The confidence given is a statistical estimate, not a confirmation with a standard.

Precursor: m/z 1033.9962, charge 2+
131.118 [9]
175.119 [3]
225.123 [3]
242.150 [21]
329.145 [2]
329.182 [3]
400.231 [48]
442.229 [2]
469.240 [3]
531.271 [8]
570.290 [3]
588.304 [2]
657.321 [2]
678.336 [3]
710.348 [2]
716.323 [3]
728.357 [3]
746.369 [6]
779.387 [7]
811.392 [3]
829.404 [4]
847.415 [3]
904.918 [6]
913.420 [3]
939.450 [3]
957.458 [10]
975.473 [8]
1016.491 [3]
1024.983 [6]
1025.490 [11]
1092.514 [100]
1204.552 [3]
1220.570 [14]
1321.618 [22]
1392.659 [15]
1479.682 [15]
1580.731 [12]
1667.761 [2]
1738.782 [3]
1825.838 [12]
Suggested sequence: LQSGTTSATQPSETFMPQR
Confidence: 99%
Runners-up: n/a
Modifications: none | Elemental formula: C86H139N25O32S | Precursor mass error: +1.9 ppm | Protein: T-box transcription factor TBX15 (TBX15, Q96SF7) | Position in protein: 424-442 | Species: Homo sapiens
What each peak is: 175.119 -> y1 | 400.231 -> y3 | 531.271 -> y4 | 678.336 -> y5 | 779.387 -> y6 | 1092.514 -> y9 | 1220.570 -> y10 | 1321.618 -> y11 | 1392.659 -> y12 | 1479.682 -> y13 | 1580.731 -> y14 | 1825.838 -> y17 | 913.420 -> y17^2+ | 242.150 -> b2 | 329.182 -> b3 | 588.304 -> b6 | 746.369 -> b8 | 847.415 -> b9 | 975.473 -> b10 | 1667.761 -> b16 | 904.918 -> y17-NH3^2+ | 225.123 -> b2-NH3 | 469.240 -> b5-H2O | 570.290 -> b6-H2O | 657.321 -> b7-H2O | 728.357 -> b8-H2O | 829.404 -> b9-H2O | 957.458 -> b10-H2O | 1024.983 -> precursor-H2O^2+ | 1025.490 -> precursor-H2O^2+ isotope

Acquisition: Sample origin: Homo sapiens. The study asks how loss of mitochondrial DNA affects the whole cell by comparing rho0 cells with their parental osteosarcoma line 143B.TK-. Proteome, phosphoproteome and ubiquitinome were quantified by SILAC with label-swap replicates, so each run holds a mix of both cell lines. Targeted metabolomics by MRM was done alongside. enzyme=trypsin. Fragmentation was done with HCD.